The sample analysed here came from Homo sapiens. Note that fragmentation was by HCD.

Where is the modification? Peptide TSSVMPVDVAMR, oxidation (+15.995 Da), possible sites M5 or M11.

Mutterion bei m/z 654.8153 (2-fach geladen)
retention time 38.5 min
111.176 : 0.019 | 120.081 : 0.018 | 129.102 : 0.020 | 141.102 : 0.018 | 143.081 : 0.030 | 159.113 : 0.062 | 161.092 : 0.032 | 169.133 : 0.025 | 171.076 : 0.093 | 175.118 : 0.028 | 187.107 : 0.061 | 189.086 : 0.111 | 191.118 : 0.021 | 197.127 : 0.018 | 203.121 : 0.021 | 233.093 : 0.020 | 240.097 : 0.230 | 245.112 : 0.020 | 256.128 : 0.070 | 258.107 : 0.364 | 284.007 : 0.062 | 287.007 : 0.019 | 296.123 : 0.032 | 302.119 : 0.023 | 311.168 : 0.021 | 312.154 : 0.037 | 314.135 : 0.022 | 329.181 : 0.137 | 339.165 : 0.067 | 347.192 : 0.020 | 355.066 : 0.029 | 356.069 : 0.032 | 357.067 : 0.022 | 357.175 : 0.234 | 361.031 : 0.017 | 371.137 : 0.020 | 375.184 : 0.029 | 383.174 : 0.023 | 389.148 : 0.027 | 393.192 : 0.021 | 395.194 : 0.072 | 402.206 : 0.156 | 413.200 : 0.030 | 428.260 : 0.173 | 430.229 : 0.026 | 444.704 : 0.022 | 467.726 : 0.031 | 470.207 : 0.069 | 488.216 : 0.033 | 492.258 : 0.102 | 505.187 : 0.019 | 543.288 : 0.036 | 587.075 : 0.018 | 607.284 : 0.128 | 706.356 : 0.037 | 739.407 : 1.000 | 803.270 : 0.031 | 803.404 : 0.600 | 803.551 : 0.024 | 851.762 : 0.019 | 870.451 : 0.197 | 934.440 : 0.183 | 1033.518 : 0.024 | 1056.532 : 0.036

The site of modification is M11; the peptide is TSSVMPVDVAM[Oxidation]R. The signal assigned to y(7) 2+ at 402.206, y(5) at 607.284 and y(7) at 803.404 is compatible with M11 and not with M5.

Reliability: high
Explained peaks: 159.113: SV-CO internal, 161.092: a(2), 169.133: PV-CO internal, 171.076: b(2)-H2O, 175.118: y(1), 187.107: SV internal, 189.086: b(2), 197.127: PV internal, 258.107: b(3)-H2O, 312.154: PVD internal, 347.192: a(4), 357.175: b(4)-H2O, 375.184: b(4), 393.192: y(3), 402.206: y(7) 2+, 428.260: y(4)-CH4SO, 467.726: y(8) 2+, 488.216: b(5)-H2O, 492.258: y(4), 543.288: y(5)-CH4SO, 607.284: y(5), 706.356: y(6), 739.407: y(7)-CH4SO, 803.404: y(7), 870.451: y(8)-CH4SO, 934.440: y(8), 1033.518: y(9)